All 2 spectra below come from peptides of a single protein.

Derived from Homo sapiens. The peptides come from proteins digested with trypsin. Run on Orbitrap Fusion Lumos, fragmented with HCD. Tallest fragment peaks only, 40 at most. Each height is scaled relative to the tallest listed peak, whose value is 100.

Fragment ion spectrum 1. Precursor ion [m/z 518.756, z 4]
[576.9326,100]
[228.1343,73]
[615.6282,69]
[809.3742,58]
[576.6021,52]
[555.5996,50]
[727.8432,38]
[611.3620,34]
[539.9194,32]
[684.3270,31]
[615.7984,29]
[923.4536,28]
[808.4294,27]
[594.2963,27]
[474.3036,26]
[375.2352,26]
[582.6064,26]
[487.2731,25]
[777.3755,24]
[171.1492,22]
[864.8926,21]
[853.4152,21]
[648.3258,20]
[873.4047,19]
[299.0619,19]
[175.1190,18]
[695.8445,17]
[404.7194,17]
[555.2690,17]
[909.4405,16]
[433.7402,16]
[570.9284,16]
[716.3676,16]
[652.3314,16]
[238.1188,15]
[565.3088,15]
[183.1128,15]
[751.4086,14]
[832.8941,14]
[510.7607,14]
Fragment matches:
175.1190 y1 +R
375.2352 y3 +SL
474.3036 y4 +V
611.3620 y5 +H
615.7984 y10++
684.3270 y11++ +H
727.8432 y12++ +S
809.3742 y13++ +Y
539.9194 y13+++
873.4047 y14++ +Q
582.6064 y14+++
615.6282 y15+++ +V
228.1343 b3 +AGV
652.3314 y11-CH4SO++
695.8445 y12-CH4SO++
777.3755 y13-CH4SO++
864.8926 y14-NH3++
Candidate: AGVVQYSHSQM[+15.9949]QEHVSLR
Posterior probability: 99%

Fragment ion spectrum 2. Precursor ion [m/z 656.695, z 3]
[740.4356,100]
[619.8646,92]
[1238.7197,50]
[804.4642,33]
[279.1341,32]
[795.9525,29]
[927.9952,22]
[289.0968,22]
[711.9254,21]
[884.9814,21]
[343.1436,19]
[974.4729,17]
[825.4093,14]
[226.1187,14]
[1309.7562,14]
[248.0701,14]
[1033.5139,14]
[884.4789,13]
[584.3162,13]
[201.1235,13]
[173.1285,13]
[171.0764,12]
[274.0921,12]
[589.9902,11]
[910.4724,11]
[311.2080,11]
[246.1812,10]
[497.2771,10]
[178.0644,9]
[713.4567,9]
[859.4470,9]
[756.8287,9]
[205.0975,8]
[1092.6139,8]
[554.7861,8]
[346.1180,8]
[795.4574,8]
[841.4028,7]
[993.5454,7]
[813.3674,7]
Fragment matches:
246.1812 y2 +VK
713.4567 y7
1238.7197 y12
619.8646 y12++
1309.7562 y13 +A
711.9254 y14++ +L
740.4356 y15++ +G
804.4642 y16++ +Q
884.4789 y17++ +C[+57.0215]
589.9902 y17+++
927.9952 y18++ +S
201.1235 b2 +IS
795.4574 y16-H2O++
795.9525 y16-NH3++
343.1436 b3-H2O
173.1285 a2
248.0701 internal SC[+57.0215]
289.0968 internal C[+57.0215]Q
346.1180 internal C[+57.0215]QG
884.9814 y17++ isotope
Candidate: ISC[+57.0215]QGLAPSQGRPGLSLVK
Posterior probability: 99%

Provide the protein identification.
Collagen alpha-1(VI) chain (COL6A1, P12109).

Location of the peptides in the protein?
AGVVQYSHSQMQEHVSLR (660-677), ISCQGLAPSQGRPGLSLVK (772-790).

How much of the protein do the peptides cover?
The covered part amounts to 37 of 1028 residues (4%).